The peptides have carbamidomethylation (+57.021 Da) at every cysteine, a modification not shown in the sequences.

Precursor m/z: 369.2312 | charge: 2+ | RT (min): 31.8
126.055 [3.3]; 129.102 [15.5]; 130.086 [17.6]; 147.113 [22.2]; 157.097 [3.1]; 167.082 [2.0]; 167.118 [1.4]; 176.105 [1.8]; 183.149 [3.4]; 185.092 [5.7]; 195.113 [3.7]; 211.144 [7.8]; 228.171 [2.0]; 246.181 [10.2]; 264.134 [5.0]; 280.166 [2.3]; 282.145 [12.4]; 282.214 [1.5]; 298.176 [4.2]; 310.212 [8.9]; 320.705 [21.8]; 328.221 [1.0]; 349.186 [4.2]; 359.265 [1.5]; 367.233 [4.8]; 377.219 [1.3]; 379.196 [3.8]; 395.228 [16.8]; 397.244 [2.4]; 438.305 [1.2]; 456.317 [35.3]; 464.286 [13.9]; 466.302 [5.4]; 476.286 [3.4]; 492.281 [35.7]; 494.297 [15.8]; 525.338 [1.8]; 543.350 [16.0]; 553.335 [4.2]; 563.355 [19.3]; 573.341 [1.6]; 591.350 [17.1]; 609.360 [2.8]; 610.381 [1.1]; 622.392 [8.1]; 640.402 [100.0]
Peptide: PPSPLVK
Confidence in the match: 99%
Molecular formula: C35H60N8O9
Monoisotopic mass: 736.4483 Da
Precursor error: -0.6 ppm
Explained intensity: 93%
Cleavages seen: 6 of 6
Protein's organism: Homo sapiens
Precursor neutral mass: 736.448 Da
Order not shown by the fragments: none
Annotation: 129.102 [y1-H2O]; 130.086 [y1-NH3]; 147.113 [y1]; 157.097 [int PS-CO]; 167.082 [int PS-H2O]; 167.118 [a2]; 183.149 [int PL-CO]; 185.092 [int PS]; 195.113 [b2]; 211.144 [int PL]; 228.171 [y2-H2O]; 246.181 [y2]; 264.134 [b3-H2O]; 280.166 [int SPL-H2O]; 282.145 [b3]; 298.176 [int SPL]; 310.212 [int PLV]; 320.705 [y6++]; 359.265 [y3]; 379.196 [b4]; 395.228 [int PSPL]; 397.244 [int SPLV]; 438.305 [y4-H2O]; 456.317 [y4]; 464.286 [a5]; 492.281 [b5]; 494.297 [int PSPLV]; 525.338 [y5-H2O]; 543.350 [y5]; 563.355 [a6]; 573.341 [b6-H2O]; 591.350 [b6]; 622.392 [y6-H2O]; 640.402 [y6]

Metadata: The sample was taken from Homo sapiens. For these spectra the fragmentation method was HCD.